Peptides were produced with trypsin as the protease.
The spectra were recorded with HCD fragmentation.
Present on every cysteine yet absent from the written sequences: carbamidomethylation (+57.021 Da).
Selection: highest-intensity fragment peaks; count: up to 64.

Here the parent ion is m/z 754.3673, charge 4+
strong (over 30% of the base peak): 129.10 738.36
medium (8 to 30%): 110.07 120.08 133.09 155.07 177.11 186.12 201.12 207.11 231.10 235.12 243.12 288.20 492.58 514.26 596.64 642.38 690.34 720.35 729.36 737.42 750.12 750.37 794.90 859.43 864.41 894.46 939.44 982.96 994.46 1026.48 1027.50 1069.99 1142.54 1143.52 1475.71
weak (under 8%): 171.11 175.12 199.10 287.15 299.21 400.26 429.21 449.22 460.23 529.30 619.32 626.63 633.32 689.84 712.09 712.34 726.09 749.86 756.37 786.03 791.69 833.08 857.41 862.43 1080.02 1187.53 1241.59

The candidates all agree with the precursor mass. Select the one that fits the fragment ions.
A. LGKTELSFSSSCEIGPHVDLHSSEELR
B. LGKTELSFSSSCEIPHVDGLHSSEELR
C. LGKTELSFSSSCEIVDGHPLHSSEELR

Selected: B, LGKTELSFSSSCEIPHVDGLHSSEELR. b and y ions matched in the spectrum: 23 for A, 30 for B and 23 for C.

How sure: 99%
Peaks accounted for:
738.36  y13++
120.08  Imm-F
720.35  y6
492.58  y13+++
110.07  Imm-H
1026.48  y18++
1069.99  y19++
642.38  b6
235.12  int PH
982.96  y17++
288.20  y2
750.12  precursor-NH3++++
1027.50  y9
939.44  y16++
231.10  int TE
186.12  int GK
1142.54  y10
859.43  y15++
750.37  precursor-NH3++++ isotope
1143.52  y20++
794.90  y14++
514.26  y9++
994.46  b18++
201.12  int LS
690.34  y12++ isotope
1475.71  y13
729.36  y13-H2O++
689.84  y12++
749.86  precursor-H2O++++
791.69  y21+++
175.12  y1
619.32  int PHVDGL
726.09  y26++++
633.32  y5
400.26  b4
1241.59  y11
529.30  b5
626.63  y16+++
857.41  y7
449.22  int PHVD
299.21  b3
429.21  y7++
460.23  y12+++
171.11  b2